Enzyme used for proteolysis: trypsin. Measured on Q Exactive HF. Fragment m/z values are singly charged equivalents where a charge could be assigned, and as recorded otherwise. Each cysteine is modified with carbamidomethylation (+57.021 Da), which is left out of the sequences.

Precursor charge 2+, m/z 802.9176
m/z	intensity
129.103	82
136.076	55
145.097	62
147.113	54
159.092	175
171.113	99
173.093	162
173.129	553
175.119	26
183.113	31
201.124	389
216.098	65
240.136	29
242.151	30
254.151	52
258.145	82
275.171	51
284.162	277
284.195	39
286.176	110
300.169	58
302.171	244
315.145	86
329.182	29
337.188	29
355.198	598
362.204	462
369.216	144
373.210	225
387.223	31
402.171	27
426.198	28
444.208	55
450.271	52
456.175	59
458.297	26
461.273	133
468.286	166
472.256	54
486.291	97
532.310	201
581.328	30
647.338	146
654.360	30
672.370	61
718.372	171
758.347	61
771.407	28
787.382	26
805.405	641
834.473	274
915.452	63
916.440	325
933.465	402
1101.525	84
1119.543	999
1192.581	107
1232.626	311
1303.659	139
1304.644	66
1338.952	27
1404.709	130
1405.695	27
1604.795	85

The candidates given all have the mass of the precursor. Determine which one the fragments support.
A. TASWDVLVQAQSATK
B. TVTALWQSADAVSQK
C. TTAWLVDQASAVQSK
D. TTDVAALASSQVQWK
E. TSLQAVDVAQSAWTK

Answer: B
How many b and y ions does each candidate match? 2 for A, 18 for B, 7 for C, 2 for D and 3 for E.

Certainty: 0.99
Explained peaks: 129.103 -> y1-H2O+, 145.097 -> internal-TA-CO, 147.113 -> y1+, 159.092 -> immonium W, 171.113 -> internal-AV, 173.093 -> internal-TA, 173.129 -> a2+, 183.113 -> b2-H2O+, 201.124 -> b2+, 216.098 -> internal-QS, 258.145 -> y2-NH3+, 275.171 -> y2+, 284.162 -> b3-H2O+, 286.176 -> internal-TAL, 300.169 -> internal-LW, 302.171 -> b3+, 315.145 -> internal-WQ, 355.198 -> b4-H2O+, 362.204 -> y3+, 373.210 -> b4+, 458.297 -> a5+, 461.273 -> y4+, 468.286 -> b5-H2O+, 472.256 -> internal-TALW, 486.291 -> b5+, 532.310 -> y5+, 647.338 -> y6+, 654.360 -> b6-H2O+, 672.370 -> b6+, 718.372 -> y7+, 805.405 -> y8+, 915.452 -> y9-H2O+, 916.440 -> y9-NH3+, 933.465 -> y9+, 1101.525 -> y10-H2O+, 1119.543 -> y10+, 1232.626 -> y11+, 1303.659 -> y12+, 1404.709 -> y13+